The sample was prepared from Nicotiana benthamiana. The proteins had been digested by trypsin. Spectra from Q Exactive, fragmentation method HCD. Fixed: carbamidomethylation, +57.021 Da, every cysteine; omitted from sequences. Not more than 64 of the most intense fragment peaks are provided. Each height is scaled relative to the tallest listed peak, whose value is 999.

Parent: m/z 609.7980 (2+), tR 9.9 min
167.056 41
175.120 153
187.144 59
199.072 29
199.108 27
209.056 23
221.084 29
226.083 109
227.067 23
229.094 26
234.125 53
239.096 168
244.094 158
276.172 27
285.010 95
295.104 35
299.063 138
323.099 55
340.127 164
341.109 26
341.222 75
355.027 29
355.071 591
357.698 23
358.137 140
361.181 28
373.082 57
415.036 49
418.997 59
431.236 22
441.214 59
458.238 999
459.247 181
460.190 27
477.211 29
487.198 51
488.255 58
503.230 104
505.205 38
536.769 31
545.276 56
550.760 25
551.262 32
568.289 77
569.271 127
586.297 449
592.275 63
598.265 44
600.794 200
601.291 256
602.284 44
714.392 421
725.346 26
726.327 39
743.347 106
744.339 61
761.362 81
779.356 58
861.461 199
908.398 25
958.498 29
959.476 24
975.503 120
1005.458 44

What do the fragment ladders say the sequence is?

Neutral mass 1217.581 Da (precursor m/z 609.7980, 2+).

Reading the y ions from the C-terminus, with water plus a proton (19.018) as the start:
y1 175.120: +156.102 = R
y 361.181: +186.061 = perhaps W, or A + D, or E + G (order unknown)
y 458.238: +97.057 = P
y 586.297: +128.059 = Q
y 714.392: +128.095 = K
y 861.461: +147.069 = F
y 975.503: +114.042 = N
How far from the last y ion to MH+? 243.09 = perhaps D + Q, or E + N, or G + W (order unknown)

From the N-terminus, the b series, with one proton (1.007) as its origin:
b2 244.094: +243.087 = perhaps D + Q, or E + N, or G + W (order unknown)
b3 358.137: +114.043 = N
b4 505.205: +147.068 = F
b6 761.362: +256.157 = perhaps K + Q (order unknown)

So far the sequence reads [gap 243.087]NFKQP[gap 186.061]R, with masses in place of the unread parts.

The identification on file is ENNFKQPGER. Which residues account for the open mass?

243.087: EN, 243.086 by calculation
186.061: GE, 186.064 by calculation
The peptide's calculated mass is 1217.579 Da.

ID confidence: high
Assigned peaks:
m/z 175.120: y1
m/z 361.181: y3
m/z 458.238: y4
m/z 586.297: y5
m/z 714.392: y6
m/z 357.698: y6²⁺
m/z 861.461: y7
m/z 431.236: y7²⁺
m/z 975.503: y8
m/z 488.255: y8²⁺
m/z 545.276: y9²⁺
m/z 244.094: b2
m/z 358.137: b3
m/z 505.205: b4
m/z 761.362: b6
m/z 441.214: y4-NH3
m/z 568.289: y5-H2O
m/z 569.271: y5-NH3
m/z 536.769: y9-NH3²⁺
m/z 226.083: b2-H2O
m/z 227.067: b2-NH3
m/z 340.127: b3-H2O
m/z 341.109: b3-NH3
m/z 487.198: b4-H2O
m/z 743.347: b6-H2O
m/z 744.339: b6-NH3
m/z 477.211: a4
m/z 600.794: parent-H2O²⁺
m/z 601.291: parent-NH3²⁺
m/z 229.094: int(NN)
m/z 276.172: int(FK)